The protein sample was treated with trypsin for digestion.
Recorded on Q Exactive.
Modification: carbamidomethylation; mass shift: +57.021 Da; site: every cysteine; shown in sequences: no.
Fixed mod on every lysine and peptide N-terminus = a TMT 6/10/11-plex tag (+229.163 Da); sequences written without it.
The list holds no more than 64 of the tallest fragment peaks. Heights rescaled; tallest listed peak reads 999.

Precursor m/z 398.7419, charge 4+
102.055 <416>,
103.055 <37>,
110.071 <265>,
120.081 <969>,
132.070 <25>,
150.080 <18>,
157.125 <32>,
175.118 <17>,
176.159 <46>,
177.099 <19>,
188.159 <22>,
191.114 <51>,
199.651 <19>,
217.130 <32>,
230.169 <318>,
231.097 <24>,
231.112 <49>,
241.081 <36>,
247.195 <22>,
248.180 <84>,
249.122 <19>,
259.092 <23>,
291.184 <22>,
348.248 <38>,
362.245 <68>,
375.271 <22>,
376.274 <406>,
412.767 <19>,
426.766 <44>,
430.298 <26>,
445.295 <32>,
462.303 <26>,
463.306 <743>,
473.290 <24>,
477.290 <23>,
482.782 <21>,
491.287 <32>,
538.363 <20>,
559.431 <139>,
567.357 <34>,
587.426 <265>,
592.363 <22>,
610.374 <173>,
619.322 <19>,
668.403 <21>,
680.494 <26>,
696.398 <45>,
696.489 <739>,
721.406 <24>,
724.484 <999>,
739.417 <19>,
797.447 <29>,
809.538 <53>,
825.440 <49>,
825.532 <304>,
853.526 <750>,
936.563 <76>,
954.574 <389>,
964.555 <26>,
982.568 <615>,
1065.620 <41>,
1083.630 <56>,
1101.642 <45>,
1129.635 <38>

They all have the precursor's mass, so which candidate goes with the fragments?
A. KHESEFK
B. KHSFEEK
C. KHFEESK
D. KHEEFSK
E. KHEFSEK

Answer: D, KHEEFSK.

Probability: 99%
Ion assignments: 102.055 immonium E | 110.071 immonium H | 120.081 immonium F | 230.169 tag ion | 231.097 internal-EE-CO | 241.081 internal-EE-H2O | 259.092 internal-EE | 376.274 y1 | 445.295 y2-H2O | 463.306 y2 | 482.782 b4-H2O^2 | 559.431 a1 | 587.426 b1 | 592.363 y3-H2O | 610.374 y3 | 696.489 a2 | 721.406 y4-H2O | 724.484 b2 | 739.417 y4 | 825.532 a3 | 853.526 b3 | 954.574 a4 | 964.555 b4-H2O | 982.568 b4 | 1101.642 a5 | 1129.635 b5